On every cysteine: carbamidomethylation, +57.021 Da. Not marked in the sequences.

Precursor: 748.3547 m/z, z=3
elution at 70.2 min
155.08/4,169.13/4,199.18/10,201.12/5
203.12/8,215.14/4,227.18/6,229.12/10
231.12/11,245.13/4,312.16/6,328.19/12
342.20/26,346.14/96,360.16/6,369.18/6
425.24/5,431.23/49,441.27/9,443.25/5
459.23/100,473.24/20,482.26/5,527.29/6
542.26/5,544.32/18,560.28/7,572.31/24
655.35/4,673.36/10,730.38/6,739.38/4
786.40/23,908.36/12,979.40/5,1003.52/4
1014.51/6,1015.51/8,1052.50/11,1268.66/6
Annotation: b2-H2O = 155.08, y8 = 908.36, y9 = 979.40, b11 = 1052.50
Peptide: TALSHVEAGADIVAPSDMMDGR
Chance of being right: 60%

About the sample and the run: The biological material was derived from Moorella thermoacetica ATCC 39073. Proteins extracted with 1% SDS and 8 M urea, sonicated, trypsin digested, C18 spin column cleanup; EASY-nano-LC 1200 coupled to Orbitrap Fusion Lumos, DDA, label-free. The sample: strain: ATCC 39073. The protein sample was treated with trypsin for digestion. MS/MS on Orbitrap Fusion Lumos, fragmentation by HCD.